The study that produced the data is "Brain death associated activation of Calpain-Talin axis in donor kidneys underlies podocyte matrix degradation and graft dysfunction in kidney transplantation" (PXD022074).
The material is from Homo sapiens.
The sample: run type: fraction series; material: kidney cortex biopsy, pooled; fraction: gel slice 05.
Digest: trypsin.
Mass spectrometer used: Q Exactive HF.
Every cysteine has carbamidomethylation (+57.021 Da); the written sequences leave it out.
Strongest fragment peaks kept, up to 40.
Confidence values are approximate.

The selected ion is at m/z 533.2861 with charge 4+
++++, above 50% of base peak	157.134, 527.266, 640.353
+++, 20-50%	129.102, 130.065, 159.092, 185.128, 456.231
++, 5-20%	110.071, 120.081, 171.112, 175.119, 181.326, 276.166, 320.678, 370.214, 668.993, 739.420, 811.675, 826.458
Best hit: ALAVNPRDPPSWSVLAGHSR
Confidence in the match: 0.90
Lower-ranked matches: none found
Formula: C94H148N30O27; Monoisotopic mass: 2129.1130 Da; Error: +1.1 ppm; Intensity explained: 78%; Bonds covered: 7 of 19; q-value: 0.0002; Neutral mass: 2129.115 Da
Fragment annotation: 110.071 imm. H, 157.134 a2, 159.092 imm. W, 171.112 AV internal, 175.119 y1, 185.128 b2, 320.678 y6++, 370.214 y7++, 456.231 y4, 527.266 y5, 640.353 y6, 739.420 y7, 826.458 y8